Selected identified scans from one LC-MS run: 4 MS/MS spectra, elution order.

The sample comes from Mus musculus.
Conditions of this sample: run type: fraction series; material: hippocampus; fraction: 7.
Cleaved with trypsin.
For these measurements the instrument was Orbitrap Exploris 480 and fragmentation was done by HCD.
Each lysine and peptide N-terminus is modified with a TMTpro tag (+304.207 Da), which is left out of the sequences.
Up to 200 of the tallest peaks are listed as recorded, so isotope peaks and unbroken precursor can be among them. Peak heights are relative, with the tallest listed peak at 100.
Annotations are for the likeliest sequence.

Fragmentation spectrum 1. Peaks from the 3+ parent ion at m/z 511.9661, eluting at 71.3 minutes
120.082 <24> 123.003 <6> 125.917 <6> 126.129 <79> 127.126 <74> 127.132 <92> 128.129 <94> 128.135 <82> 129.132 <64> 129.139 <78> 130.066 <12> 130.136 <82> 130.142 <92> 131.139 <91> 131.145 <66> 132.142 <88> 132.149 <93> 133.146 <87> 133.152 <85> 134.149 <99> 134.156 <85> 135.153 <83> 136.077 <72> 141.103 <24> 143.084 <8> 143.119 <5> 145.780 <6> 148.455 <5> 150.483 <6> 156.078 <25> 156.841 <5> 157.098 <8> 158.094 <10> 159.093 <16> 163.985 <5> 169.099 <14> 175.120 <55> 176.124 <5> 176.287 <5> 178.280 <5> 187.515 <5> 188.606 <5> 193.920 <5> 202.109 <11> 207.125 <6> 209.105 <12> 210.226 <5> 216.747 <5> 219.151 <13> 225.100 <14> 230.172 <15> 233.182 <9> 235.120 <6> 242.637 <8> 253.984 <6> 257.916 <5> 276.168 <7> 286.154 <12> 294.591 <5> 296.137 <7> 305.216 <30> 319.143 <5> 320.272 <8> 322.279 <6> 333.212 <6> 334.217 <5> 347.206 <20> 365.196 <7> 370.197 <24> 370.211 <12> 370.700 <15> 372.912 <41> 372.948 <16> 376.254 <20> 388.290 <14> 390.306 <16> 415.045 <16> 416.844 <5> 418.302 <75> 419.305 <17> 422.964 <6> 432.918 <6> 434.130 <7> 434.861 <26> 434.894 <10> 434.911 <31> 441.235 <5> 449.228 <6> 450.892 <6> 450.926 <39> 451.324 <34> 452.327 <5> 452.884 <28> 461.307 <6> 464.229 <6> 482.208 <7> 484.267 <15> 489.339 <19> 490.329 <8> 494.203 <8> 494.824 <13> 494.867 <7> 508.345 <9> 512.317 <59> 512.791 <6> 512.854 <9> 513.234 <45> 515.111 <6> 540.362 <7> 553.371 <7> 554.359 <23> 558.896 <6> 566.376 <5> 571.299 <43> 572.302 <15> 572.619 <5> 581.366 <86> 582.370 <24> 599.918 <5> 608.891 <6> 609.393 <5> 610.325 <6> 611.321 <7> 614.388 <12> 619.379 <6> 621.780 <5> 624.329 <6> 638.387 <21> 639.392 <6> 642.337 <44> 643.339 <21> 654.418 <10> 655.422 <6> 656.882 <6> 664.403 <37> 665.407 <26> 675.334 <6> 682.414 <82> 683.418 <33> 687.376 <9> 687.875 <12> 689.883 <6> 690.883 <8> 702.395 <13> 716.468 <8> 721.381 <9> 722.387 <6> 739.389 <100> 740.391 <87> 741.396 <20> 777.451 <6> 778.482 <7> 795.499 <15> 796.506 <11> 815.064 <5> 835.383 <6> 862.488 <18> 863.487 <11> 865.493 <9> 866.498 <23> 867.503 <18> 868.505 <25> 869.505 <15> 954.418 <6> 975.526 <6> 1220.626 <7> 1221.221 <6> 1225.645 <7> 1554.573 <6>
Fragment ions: y1 +R at 175.12, y2 +T at 276.17, y3 +A at 347.21, y4 +H at 484.27, y4++ at 242.64, y5 +S at 571.30, y5++ at 286.15, y6 +A at 642.34, y7 +P at 739.39, y7++ at 370.20, b1 +L at 418.30, b2 +Y at 581.37, b3 +T at 682.41, b4 +L at 795.50, y1-NH3 at 158.09, y6-H2O at 624.33, y7-H2O at 721.38, b3-H2O at 664.40, a1 at 390.31, a2 at 553.37, a3 at 654.42, int PA-CO at 141.10, int PA at 169.10, int HA at 209.11, int SH at 225.10, int ASH at 296.14, int PASHA at 464.23, imm Y at 136.08, whole tag at 305.22, reporter at 126.13, reporter at 127.13, reporter at 127.13, reporter at 128.13, reporter at 128.14, reporter at 129.13, reporter at 129.14, reporter at 130.14, reporter at 130.14, reporter at 131.14, reporter at 131.15, reporter at 132.14, reporter at 132.15, reporter at 133.15, reporter at 133.15, reporter at 134.15, reporter at 134.16, reporter at 135.15, y1 M+1 at 176.12, y7++ M+1 at 370.70, b1 M+1 at 419.31, y5 M+1 at 572.30, b2 M+1 at 582.37, y6 M+1 at 643.34, a3 M+1 at 655.42, b3-H2O M+1 at 665.41, b3 M+1 at 683.42, y7-H2O M+1 at 722.39, y7 M+1 at 740.39, y7 M+2 at 741.40, b4 M+1 at 796.51
Likeliest peptide: LYTLPASHATR
Match probability: 0.99
Mods: only the fixed ones; Theoretical neutral mass: 1532.8636 Da; Source protein: Tuberin (Tsc2, Q61037); Residues whose order the peaks leave open: none

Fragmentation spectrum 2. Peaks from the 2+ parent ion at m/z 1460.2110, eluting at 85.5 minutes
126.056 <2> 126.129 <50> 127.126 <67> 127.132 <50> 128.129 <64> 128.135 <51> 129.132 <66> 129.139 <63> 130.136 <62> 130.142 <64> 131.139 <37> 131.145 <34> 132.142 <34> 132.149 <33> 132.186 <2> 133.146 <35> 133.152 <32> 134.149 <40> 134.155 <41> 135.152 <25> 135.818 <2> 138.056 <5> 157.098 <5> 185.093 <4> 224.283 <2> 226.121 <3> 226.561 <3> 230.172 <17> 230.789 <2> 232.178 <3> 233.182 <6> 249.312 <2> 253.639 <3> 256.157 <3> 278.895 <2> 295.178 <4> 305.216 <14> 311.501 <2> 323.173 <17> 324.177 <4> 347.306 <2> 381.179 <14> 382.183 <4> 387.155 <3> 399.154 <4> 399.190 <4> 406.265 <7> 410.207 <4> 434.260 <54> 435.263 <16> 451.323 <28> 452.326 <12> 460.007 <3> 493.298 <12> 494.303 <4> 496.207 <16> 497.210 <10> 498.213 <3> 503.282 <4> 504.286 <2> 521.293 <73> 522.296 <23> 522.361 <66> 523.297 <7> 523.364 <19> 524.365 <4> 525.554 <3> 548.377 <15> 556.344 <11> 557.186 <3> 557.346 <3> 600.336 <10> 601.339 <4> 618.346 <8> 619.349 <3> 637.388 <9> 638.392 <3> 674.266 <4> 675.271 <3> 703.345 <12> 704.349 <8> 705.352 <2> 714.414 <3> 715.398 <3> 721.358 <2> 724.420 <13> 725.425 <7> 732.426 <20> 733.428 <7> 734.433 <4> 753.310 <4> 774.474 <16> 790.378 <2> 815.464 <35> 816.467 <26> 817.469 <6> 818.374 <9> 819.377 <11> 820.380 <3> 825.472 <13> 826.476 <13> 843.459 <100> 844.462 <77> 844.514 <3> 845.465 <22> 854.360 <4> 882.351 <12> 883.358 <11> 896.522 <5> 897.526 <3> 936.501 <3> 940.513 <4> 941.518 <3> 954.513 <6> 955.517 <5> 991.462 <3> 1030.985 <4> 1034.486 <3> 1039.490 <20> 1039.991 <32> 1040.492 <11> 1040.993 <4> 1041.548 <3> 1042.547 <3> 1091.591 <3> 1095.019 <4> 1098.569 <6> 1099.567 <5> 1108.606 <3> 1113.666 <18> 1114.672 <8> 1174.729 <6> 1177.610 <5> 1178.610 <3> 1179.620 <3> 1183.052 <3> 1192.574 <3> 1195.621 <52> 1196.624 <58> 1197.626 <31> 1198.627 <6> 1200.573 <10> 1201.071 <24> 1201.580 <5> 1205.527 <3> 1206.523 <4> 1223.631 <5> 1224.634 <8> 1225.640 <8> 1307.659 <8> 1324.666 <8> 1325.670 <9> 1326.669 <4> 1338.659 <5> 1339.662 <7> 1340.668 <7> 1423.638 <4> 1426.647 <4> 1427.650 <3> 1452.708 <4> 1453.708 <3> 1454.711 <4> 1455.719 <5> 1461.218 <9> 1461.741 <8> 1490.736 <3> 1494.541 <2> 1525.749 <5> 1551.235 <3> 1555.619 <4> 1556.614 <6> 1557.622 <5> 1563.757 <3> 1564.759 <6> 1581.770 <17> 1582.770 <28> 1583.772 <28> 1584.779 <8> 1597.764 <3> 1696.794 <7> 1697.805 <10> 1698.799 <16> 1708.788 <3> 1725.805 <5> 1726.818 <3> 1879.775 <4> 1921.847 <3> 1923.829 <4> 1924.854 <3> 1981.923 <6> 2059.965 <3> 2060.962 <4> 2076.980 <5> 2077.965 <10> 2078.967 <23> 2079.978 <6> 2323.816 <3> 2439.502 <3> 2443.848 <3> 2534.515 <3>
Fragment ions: y1 +K at 451.32, y2 +A at 522.36, y3 +D at 637.39, y4 +S at 724.42, y5 +T at 825.47, y6 +E at 954.51, y7 +S at 1041.55, y8 +G at 1098.57, y9 +P at 1195.62, y10 +E at 1324.67, y13 +GAE at 1581.77, y14 +D at 1696.79, y18 at 2076.98, b1 +E at 434.26, b2 +S at 521.29, b3 +P at 618.35, b4 +P at 715.40, b5 +Q at 843.46, b6 +P at 940.51, b8 +PA at 1108.61, b9 +D at 1223.63, b10 +D at 1338.66, y6-H2O at 936.50, y9-H2O at 1177.61, y13-H2O at 1563.76, b2-H2O at 503.28, b3-H2O at 600.34, a1 at 406.27, a2 at 493.30, a5 at 815.46, int SP-CO at 157.10, int SP at 185.09, int PQ at 226.12, int PPQ at 323.17, int PPAD at 381.18, int GAEE at 387.16, int PADD at 399.15, int SPPQ at 410.21, int PPADD at 496.21, whole tag at 305.22, reporter at 126.13, reporter at 127.13, reporter at 127.13, reporter at 128.13, reporter at 128.14, reporter at 129.13, reporter at 129.14, reporter at 130.14, reporter at 130.14, reporter at 131.14, reporter at 131.15, reporter at 132.14, reporter at 132.15, reporter at 133.15, reporter at 133.15, reporter at 134.15, reporter at 134.16, reporter at 135.15, int PPQ M+1 at 324.18, int PPAD M+1 at 382.18, b1 M+1 at 435.26, y1 M+1 at 452.33, a2 M+1 at 494.30, int PPADD M+1 at 497.21, int PPADD M+2 at 498.21, b2-H2O M+1 at 504.29, b2 M+1 at 522.30, b2 M+2 at 523.30, y2 M+1 at 523.36, y2 M+2 at 524.37, b3-H2O M+1 at 601.34, b3 M+1 at 619.35, y3 M+1 at 638.39, y4 M+1 at 725.43, a5 M+1 at 816.47, a5 M+2 at 817.47, y5 M+1 at 826.48, b5 M+1 at 844.46, b5 M+2 at 845.47, b6 M+1 at 941.52, y6 M+1 at 955.52, y7 M+1 at 1042.55, y8 M+1 at 1099.57, y9-H2O M+1 at 1178.61, y9-H2O M+2 at 1179.62, y9 M+1 at 1196.62, y9 M+2 at 1197.63, y9 M+3 at 1198.63, b9 M+1 at 1224.63, b9 M+2 at 1225.64, y10 M+1 at 1325.67, y10 M+2 at 1326.67, b10 M+1 at 1339.66, b10 M+2 at 1340.67, y13 M+1 at 1582.77, y13 M+2 at 1583.77, y13 M+3 at 1584.78, y14 M+1 at 1697.81, y14 M+2 at 1698.80
Likeliest peptide: ESPPQPPADDGAEEPGSETSDAK
Match probability: 0.99
Mods: only the fixed ones; Theoretical neutral mass: 2918.3915 Da; Source protein: Microtubule-associated protein tau (Mapt, P10637); Residues whose order the peaks leave open: P7-A8, G11-E13

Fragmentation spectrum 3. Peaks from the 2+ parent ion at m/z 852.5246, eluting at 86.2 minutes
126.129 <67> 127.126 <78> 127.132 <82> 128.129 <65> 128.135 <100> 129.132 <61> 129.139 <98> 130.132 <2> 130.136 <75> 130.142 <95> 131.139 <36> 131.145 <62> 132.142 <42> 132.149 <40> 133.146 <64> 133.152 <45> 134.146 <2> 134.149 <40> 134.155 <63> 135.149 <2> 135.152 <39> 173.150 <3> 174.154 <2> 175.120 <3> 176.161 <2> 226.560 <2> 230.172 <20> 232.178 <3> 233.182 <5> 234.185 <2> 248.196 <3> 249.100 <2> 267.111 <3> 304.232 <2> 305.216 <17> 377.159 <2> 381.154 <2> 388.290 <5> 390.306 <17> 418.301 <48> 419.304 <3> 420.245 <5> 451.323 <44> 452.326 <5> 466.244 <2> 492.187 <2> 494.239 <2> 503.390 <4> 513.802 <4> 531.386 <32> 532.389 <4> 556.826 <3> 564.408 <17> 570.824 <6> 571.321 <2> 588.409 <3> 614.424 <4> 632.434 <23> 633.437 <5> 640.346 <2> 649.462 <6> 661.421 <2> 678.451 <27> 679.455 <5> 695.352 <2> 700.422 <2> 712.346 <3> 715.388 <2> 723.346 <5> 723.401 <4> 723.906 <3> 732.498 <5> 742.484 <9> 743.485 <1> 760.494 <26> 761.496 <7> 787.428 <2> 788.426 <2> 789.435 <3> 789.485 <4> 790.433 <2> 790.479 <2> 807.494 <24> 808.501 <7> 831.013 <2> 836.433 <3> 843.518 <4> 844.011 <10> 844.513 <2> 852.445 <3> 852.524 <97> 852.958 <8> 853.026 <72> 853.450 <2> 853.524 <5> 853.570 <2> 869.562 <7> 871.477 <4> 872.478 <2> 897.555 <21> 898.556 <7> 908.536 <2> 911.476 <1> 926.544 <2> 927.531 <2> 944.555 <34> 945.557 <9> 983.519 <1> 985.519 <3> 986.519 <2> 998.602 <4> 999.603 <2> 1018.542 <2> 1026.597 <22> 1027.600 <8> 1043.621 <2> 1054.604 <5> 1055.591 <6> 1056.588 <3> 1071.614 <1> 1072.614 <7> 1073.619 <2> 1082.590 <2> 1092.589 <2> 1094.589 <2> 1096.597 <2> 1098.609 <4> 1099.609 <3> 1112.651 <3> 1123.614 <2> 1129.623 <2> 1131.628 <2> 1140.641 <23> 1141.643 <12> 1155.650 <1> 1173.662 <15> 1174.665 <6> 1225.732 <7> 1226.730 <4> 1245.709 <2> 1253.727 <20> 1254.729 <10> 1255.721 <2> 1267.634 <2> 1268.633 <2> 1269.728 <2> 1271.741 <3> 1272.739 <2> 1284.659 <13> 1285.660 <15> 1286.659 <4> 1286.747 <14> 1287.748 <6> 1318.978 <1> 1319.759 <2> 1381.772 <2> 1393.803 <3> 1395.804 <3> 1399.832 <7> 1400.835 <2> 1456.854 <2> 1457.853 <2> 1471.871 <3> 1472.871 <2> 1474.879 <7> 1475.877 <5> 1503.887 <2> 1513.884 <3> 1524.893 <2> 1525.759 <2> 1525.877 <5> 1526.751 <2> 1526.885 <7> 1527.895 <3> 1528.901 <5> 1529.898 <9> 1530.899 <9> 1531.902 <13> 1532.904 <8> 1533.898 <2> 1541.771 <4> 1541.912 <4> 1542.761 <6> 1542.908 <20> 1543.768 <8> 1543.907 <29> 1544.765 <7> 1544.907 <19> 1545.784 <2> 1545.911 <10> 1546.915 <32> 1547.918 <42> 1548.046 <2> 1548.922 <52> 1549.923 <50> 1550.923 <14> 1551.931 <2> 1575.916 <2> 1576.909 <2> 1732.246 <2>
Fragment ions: y1 +K at 451.32, y2 +I at 564.41, y3 +N at 678.45, y4 +E at 807.49, y5 +H at 944.56, y6 +Q at 1072.61, y7 +T at 1173.66, y8 +L at 1286.75, b1 +L at 418.30, b2 +L at 531.39, b3 +T at 632.43, b4 +Q at 760.49, b5 +H at 897.56, b6 +E at 1026.60, b6++ at 513.80, b7 +N at 1140.64, b7++ at 570.82, b8 +I at 1253.73, y3-NH3 at 661.42, y4-H2O at 789.49, y5-H2O at 926.54, y5-NH3 at 927.53, y6-H2O at 1054.60, y6-NH3 at 1055.59, y7-H2O at 1155.65, y8-NH3 at 1269.73, b3-H2O at 614.42, b4-H2O at 742.48, b7-NH3 at 1123.61, a1 at 390.31, a2 at 503.39, a4 at 732.50, a5 at 869.56, a6 at 998.60, a7 at 1112.65, a8 at 1225.73, p-H2O++ at 843.52, p-NH3++ at 844.01, p++ at 852.52, int HE-H2O at 249.10, int HE at 267.11, int HEN at 381.15, int HENI at 494.24, whole tag at 305.22, reporter at 126.13, reporter at 127.13, reporter at 127.13, reporter at 128.13, reporter at 128.14, reporter at 129.13, reporter at 129.14, reporter at 130.13, reporter at 130.14, reporter at 130.14, reporter at 131.14, reporter at 131.15, reporter at 132.14, reporter at 132.15, reporter at 133.15, reporter at 133.15, reporter at 134.15, reporter at 134.15, reporter at 134.16, reporter at 135.15, reporter at 135.15, b1 M+1 at 419.30, y1 M+1 at 452.33, b2 M+1 at 532.39, b7++ M+1 at 571.32, b3 M+1 at 633.44, y3 M+1 at 679.46, b4-H2O M+1 at 743.49, b4 M+1 at 761.50, y4 M+1 at 808.50, p-NH3++ M+1 at 844.51, p++ M+1 at 853.03, p++ M+2 at 853.52, b5 M+1 at 898.56, y5 M+1 at 945.56, a6 M+1 at 999.60, b6 M+1 at 1027.60, y6-NH3 M+1 at 1056.59, y6 M+1 at 1073.62, b7 M+1 at 1141.64, y7 M+1 at 1174.67, a8 M+1 at 1226.73, b8 M+1 at 1254.73, b8 M+2 at 1255.72, y8 M+1 at 1287.75
Likeliest peptide: LLTQHENIK
Match probability: 0.99
Mods: only the fixed ones; Theoretical neutral mass: 1703.0227 Da; Source protein: Spectrin beta chain, non-erythrocytic 1 (Sptbn1, Q62261); Residues whose order the peaks leave open: none

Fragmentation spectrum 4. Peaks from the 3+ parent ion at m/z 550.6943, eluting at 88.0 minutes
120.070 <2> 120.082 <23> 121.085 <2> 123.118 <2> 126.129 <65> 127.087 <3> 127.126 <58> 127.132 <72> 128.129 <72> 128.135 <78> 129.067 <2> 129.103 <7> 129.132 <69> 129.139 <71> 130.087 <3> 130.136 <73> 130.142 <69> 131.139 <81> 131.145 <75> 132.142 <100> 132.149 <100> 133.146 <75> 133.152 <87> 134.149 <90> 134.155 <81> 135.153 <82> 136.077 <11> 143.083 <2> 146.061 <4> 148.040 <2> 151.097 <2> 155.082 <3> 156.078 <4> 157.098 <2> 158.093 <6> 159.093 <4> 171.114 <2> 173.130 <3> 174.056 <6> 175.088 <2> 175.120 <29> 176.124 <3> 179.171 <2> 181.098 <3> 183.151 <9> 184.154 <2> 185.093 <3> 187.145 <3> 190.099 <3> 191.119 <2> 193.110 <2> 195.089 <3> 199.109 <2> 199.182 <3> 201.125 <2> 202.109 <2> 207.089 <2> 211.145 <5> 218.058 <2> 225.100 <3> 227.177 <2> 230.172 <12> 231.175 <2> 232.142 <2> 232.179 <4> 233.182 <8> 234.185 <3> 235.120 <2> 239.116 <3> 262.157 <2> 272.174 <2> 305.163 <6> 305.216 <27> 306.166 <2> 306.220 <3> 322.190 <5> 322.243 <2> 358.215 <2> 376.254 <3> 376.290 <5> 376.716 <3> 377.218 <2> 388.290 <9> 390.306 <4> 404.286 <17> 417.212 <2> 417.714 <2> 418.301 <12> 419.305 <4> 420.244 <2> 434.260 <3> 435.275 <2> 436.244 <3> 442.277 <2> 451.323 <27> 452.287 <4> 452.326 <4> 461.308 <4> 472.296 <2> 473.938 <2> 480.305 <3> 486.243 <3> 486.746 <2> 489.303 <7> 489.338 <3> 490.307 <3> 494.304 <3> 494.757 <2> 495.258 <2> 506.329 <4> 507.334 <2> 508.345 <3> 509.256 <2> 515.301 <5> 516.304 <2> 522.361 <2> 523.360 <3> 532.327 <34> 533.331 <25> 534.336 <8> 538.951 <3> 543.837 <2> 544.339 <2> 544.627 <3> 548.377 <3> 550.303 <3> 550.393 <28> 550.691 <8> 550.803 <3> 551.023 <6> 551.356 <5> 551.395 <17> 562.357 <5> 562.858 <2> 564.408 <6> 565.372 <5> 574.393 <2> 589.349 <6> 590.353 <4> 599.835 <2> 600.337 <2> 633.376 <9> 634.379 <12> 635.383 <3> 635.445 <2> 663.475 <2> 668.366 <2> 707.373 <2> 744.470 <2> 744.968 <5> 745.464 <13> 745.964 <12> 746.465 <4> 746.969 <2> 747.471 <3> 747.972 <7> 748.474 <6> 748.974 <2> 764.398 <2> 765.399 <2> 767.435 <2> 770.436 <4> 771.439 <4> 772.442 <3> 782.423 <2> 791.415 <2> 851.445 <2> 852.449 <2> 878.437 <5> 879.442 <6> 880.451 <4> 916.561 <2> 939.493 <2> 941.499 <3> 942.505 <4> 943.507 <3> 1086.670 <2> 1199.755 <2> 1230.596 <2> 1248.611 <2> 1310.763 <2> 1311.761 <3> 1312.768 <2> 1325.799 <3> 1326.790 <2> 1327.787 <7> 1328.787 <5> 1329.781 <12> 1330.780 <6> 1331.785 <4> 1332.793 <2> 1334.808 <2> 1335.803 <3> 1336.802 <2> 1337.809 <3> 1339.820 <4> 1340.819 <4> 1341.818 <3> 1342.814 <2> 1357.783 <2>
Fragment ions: y1 +K at 451.32, y2 +L at 564.41, y3 +V at 663.48, y6++ +ENA at 489.30, b1 +R at 461.31, b2 +L at 574.39, b5 +VEN at 916.56, b6++ +A at 494.30, b7 +V at 1086.67, b7++ at 543.84, b8 +L at 1199.76, y6-H2O++ at 480.31, p+++ at 550.69, whole tag at 305.22, reporter at 126.13, reporter at 127.13, reporter at 127.13, reporter at 128.13, reporter at 128.14, reporter at 129.13, reporter at 129.14, reporter at 130.14, reporter at 130.14, reporter at 131.14, reporter at 131.15, reporter at 132.14, reporter at 132.15, reporter at 133.15, reporter at 133.15, reporter at 134.15, reporter at 134.16, reporter at 135.15, whole tag M+1 at 306.22, y1 M+1 at 452.33, b7++ M+1 at 544.34, p+++ M+1 at 551.02, p+++ M+2 at 551.36
Likeliest peptide: RLVENAVLK
Match probability: 0.90
Mods: only the fixed ones; Theoretical neutral mass: 1649.0485 Da; Source protein: A-kinase anchor protein 7 isoform alpha (Akap7, O55074); Residues whose order the peaks leave open: E4-N5